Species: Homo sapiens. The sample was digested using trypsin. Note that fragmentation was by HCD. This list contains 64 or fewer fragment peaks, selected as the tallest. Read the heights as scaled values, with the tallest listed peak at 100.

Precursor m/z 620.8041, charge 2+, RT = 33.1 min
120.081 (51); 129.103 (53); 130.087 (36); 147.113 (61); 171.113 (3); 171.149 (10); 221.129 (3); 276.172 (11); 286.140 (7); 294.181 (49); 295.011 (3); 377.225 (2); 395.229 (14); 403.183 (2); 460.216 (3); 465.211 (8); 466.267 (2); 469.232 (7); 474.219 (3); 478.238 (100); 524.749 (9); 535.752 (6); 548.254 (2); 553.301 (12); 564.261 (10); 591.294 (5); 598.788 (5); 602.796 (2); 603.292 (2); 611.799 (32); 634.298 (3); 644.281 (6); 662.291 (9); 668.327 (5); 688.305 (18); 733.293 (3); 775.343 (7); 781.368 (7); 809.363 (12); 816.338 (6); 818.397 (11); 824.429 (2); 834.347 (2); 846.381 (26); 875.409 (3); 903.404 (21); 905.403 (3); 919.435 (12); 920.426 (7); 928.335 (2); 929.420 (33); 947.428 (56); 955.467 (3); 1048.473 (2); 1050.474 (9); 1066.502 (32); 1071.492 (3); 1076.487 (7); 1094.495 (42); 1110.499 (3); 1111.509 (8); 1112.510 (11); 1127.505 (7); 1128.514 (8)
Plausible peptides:
1. LGDMRN[+0.9840]SATFK	99%
Modified residues: deamidation on N6
Chemical formula: C52H85N15O18S
Theoretical neutral mass: 1239.5918 Da
Mass error: +1.5 ppm
Protein: Tumor protein D54 (TPD52L2, O43399)
Species: Homo sapiens
Observed mass: 1239.594 Da
Ion assignments: y8^2+ 478.238; y1 147.113; b9 947.428; y1-H2O 129.103; Imm-F 120.081; y2 294.181; b10 1094.495; y1-NH3 130.087; b9-H2O 929.420; a10 1066.502; precursor-H2O^2+ 611.799; b8 846.381; b6 688.305; y3 395.229; a9 919.435; y5 553.301; y2-H2O 276.172; y10^2+ 564.261; b9-H2O^2+ 465.211; y8-H2O^2+ 469.232; b3 286.140; b7 775.343; b10-H2O 1076.487; y9^2+ 535.752; y6 668.327; y10-NH3 1110.499; y8 955.467; b2 171.113; b9^2+ 474.219; y7 824.429; y4 466.267